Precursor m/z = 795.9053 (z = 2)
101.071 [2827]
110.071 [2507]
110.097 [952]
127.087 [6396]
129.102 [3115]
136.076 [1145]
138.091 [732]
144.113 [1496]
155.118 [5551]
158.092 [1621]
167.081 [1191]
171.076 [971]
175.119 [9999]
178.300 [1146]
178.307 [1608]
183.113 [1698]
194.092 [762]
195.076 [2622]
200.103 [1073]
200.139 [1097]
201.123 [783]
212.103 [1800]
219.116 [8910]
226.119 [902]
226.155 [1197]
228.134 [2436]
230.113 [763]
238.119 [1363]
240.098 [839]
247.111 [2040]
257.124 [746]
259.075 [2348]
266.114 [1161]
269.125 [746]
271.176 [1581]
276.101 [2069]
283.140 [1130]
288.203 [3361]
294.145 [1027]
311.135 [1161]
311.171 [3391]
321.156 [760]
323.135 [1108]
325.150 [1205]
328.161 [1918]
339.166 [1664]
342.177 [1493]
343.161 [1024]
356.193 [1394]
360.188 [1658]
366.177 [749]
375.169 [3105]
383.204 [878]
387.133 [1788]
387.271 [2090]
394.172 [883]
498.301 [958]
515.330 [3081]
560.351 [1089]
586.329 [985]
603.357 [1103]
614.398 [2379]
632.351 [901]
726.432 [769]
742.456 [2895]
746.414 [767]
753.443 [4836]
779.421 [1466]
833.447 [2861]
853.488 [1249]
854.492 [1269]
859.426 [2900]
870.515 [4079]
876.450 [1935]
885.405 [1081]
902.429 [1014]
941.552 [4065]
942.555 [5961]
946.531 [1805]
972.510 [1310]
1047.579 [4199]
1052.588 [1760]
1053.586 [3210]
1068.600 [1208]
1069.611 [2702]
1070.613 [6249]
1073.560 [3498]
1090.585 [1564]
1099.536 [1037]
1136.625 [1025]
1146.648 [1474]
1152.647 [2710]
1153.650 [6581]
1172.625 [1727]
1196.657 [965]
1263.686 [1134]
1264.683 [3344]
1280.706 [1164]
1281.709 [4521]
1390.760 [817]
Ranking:
  M(+15.99)VQM(+15.99)QAQQVQVLR, probability 99%
Mods: oxidation on M1 and oxidation on M4
Elemental formula: C65H115N21O21S2
Error: -3.6 ppm
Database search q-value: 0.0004
Source protein: Dystonin (O3P69_016548, A0AAW0SHI8)
Position in protein: 204-216
Protein's organism: Scylla paramamosain
Observed mass: 1589.796 Da
Residues the ladder does not order: M1-V2
Annotation: 101.071 = imm. Q; 158.092 = y1-NH3; 175.119 = y1; 183.113 = b2-CH4SO; 219.116 = a2; 247.111 = b2; 271.176 = y2-NH3; 288.203 = y2; 311.171 = b3-CH4SO; 328.161 = int(QAQ); 356.193 = int(QQV); 375.169 = b3; 387.271 = y3; 498.301 = y4-NH3; 515.330 = y4; 614.398 = y5; 742.456 = y6; 853.488 = y7-NH3; 854.492 = y7-NH3+i; 870.515 = y7; 941.552 = y8; 1052.588 = y9-NH3; 1069.611 = y9; 1152.647 = y10-CH4SO; 1280.706 = y11-CH4SO

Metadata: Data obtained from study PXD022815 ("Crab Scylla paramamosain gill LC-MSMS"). Organism of origin: Scylla paramamosain. Proteolysis was carried out with trypsin. Precursors were fragmented using HCD; instrument: Orbitrap Fusion Lumos.